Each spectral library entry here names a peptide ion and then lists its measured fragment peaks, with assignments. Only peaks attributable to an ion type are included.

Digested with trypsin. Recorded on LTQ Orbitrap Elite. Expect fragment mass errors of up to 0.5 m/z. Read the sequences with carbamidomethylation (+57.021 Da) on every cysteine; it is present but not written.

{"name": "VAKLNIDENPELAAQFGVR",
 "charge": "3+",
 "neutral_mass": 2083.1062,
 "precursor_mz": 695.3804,
 "peak_list": [[331.35,119,"y3"],[478.30,298,"y4"],[544.47,451,"y10^2"],[601.53,242,"y11^2"],[606.49,257,"y5"],[639.53,241,"b6"],[677.62,999,"y6"],[748.36,637,"y7"],[749.42,168,"y7+i"],[754.55,96,"b7"],[843.65,784,"y8-18"],[861.62,307,"y8"],[862.67,110,"y8+i"],[997.61,186,"b9"]]}
Probability: 99%

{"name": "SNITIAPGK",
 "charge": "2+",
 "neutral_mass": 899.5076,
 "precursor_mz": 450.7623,
 "peak_list": [[201.96,594,"b2"],[287.17,124,"a3"],[301.13,503,"y3"],[315.10,461,"b3"],[372.25,497,"y4"],[373.31,143,"y4+i"],[388.25,122,"a4"],[441.89,783,"precursor-18^2"],[485.31,420,"y5"],[486.42,105,"y5+i"],[511.27,332,"b5-18"],[529.33,141,"b5"],[582.25,141,"b6-18"],[586.40,999,"y6"],[587.37,268,"y6+i"],[600.34,231,"b6"],[699.40,603,"y7"],[700.53,179,"y7+i"],[754.47,98,"b8"]]}
Probability: 99%

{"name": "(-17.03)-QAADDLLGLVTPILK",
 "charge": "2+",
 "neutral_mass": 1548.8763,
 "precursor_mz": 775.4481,
 "peak_list": [[470.41,485,"y4"],[484.14,89,"b5"],[571.35,325,"y5"],[597.24,159,"b6"],[670.61,283,"y6"],[710.59,554,"b7"],[750.54,287,"b8-17"],[767.61,371,"b8"],[840.78,222,"y8"],[880.62,93,"b9"],[979.63,386,"b10"],[1080.82,999,"b11"]]}
Probability: 99%